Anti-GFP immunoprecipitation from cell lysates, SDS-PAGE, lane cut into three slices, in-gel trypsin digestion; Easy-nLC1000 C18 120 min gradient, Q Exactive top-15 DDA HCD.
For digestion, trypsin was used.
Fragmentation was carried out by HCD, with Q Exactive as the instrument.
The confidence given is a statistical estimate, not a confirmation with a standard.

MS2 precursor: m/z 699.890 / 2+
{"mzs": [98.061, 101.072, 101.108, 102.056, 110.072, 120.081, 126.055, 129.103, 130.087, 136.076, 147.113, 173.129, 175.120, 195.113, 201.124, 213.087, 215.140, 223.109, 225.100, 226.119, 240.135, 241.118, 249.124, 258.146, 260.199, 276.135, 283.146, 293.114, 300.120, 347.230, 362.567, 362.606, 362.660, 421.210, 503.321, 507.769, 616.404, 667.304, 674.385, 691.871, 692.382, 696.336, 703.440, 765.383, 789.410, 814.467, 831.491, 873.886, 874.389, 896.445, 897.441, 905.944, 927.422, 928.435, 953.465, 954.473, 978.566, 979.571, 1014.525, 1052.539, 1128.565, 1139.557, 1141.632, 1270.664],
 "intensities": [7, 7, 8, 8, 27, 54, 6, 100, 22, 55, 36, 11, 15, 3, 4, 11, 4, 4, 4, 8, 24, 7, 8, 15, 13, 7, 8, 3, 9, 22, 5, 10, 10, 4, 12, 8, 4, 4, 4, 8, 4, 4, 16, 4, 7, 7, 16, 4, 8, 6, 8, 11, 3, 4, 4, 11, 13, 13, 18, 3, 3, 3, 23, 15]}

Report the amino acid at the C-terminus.
K, lysine.

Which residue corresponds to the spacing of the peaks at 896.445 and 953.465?
A difference of 57.020 is observed; it matches glycine (G), residue mass 57.021.

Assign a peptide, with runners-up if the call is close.
KEYFQSLGVSIK
Probability correct: 0.99

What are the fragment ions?
129.103,y1-H2O
136.076,imm Y
120.081,imm F
147.113,y1
240.135,b2-H2O
1141.632,y10
347.230,y3
130.087,y1-NH3
831.491,y8
703.440,y7
1270.664,y11
258.146,b2
979.571,y9 isotope
260.199,y2
978.566,y9
503.321,y5
173.129,internal-SL-CO
102.056,imm E
101.108,a1
814.467,y8-NH3
276.135,internal-FQ
101.072,imm Q
241.118,b2-NH3
896.445,b7
201.124,internal-SL
421.210,b3
696.336,b5
953.465,b8
616.404,y6
1139.557,b10
293.114,internal-EY
1052.539,b9

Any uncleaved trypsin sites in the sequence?
1, C-terminal to K1.

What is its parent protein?
PH domain-containing protein DDB_G0275795 (DDB_G0275795, Q1ZXL0), residues 755 to 766.